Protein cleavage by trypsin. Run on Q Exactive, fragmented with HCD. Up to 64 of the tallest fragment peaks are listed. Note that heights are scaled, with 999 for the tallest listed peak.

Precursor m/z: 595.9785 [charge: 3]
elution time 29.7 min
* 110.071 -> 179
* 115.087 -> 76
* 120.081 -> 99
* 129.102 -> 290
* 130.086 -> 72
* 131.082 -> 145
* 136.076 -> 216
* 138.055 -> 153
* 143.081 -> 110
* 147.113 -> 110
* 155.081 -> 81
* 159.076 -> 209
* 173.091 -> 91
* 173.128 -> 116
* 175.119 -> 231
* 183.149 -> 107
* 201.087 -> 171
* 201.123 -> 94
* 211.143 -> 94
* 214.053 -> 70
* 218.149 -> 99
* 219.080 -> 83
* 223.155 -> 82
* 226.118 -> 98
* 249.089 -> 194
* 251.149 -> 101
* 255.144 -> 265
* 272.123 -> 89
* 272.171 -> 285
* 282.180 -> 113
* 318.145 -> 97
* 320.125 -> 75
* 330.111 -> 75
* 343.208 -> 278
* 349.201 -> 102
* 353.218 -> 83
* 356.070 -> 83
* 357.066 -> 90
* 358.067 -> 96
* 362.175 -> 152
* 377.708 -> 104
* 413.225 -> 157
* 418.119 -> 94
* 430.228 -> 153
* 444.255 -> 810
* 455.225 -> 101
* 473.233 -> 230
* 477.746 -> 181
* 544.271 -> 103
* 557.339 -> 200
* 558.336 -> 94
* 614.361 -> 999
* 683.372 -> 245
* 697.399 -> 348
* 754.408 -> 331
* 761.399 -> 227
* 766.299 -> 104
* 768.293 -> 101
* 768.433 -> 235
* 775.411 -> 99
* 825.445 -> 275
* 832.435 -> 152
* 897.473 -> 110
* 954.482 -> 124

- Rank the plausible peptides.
  * SADKAPLAAEAM(ox)GITAPR (confidence 0.99)

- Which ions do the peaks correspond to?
  115.087 internal-AA-CO, 131.082 a2, 143.081 internal-AA, 155.081 internal-TA-H2O, 159.076 b2, 173.091 internal-TA, 175.119 y1, 183.149 internal-PL-CO, 201.087 internal-AE, 211.143 internal-PL, 219.080 internal-AM(ox), 255.144 y2-NH3, 272.123 internal-AAE, 272.171 y2, 282.180 internal-APL, 318.145 internal-M(ox)GI, 343.208 y3, 353.218 internal-APLA, 377.708 b8^2+, 413.225 b9^2+, 444.255 y4, 455.225 b5-H2O, 473.233 b5, 477.746 b10^2+, 557.339 y5, 614.361 y6, 683.372 b7, 697.399 y7-CH4SO, 754.408 b8, 761.399 y7, 768.433 y8-CH4SO, 825.445 b9, 832.435 y8, 897.473 y9-CH4SO, 954.482 b10

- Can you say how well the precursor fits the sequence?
  The computed m/z is 595.9770; the error is therefore +2.6 ppm.

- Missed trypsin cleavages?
  n = 1; after K4.

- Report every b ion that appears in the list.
  b2, b5, b7, b8, b9 and b10.

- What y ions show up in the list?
  y1, y2, y3, y4, y5, y6, y7 and y8.